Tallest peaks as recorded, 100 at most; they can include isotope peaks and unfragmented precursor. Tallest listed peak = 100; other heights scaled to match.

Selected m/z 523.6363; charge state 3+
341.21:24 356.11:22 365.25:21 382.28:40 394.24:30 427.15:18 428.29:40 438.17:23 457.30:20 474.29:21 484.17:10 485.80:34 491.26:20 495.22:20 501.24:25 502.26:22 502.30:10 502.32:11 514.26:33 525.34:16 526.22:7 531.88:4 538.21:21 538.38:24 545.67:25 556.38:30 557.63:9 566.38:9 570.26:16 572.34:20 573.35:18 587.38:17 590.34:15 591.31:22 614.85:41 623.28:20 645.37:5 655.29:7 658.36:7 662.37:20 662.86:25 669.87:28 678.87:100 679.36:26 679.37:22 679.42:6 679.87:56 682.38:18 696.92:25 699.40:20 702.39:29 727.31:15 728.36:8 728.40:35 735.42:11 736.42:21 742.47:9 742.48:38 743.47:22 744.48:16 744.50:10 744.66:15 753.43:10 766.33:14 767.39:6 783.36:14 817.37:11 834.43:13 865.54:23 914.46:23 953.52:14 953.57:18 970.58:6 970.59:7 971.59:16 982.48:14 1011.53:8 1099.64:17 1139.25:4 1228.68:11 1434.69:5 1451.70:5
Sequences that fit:
  VLGAEEDISVKPIAK 0.99
Modifications: none
Elemental formula: C70H121N17O23
Mass error: +3.1 ppm
Matched intensity: 26%
Stretches of unproven order: G3-A4, D7-I8, P12-K15
Marked peaks: y4 at 428.29, y5 +K at 556.38, y7 +SV at 742.48, y9 +DI at 970.59, y9^2 at 485.80, y10 +E at 1099.64, y11 +E at 1228.68, y11^2 at 614.85, y13^2 +GA at 678.87, y14^2 +L at 735.42, b9 at 914.46, y9-NH3 at 953.57, y13-H2O^2 at 669.87, y13^2 M+1 at 679.37

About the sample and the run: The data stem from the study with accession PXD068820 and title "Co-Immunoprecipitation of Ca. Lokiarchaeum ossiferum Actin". Origin (species): Candidatus Lokiarchaeum ossiferum. The study asks which proteins interact with the archaeal actin homologue (Lokiactin) in the Asgard archaeon Candidatus Lokiarchaeum ossiferum, as part of work on actin-dependent protrusion dynamics and crawling motility. Formaldehyde-crosslinked enrichment cultures were lysed, and Lokiactin complexes were immunoprecipitated with an anti-Lokiactin antibody, with IgG beads as the negative control, in replicate pull-downs. Recorded for this sample: material: formaldehyde-crosslinked cell lysate; treatment: anti-Lokiactin antibody pull-down; extract: immunoprecipitation, on-bead digest. The protein sample was treated with trypsin for digestion. The data come from timsTOF HT.